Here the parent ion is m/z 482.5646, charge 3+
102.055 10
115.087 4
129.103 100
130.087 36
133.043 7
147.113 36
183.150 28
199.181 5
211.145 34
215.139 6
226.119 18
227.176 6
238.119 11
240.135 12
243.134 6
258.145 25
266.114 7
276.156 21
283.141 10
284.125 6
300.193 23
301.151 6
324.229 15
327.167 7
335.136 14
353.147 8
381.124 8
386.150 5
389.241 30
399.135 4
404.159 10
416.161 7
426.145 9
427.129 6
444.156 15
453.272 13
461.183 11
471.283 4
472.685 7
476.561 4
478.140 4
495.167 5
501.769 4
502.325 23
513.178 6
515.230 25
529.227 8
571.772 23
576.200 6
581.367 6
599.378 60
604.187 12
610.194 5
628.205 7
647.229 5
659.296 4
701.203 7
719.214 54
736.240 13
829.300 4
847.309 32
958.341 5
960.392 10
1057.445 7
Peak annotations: none made
Best hit: unidentified

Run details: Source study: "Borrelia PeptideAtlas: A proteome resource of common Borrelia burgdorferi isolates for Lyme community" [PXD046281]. Species sampled: Borreliella burgdorferi. Recorded for this sample: run type: fraction series; strain: B31-5A4; extract: total proteome, high pH reversed-phase fractionation; fraction: fraction 11.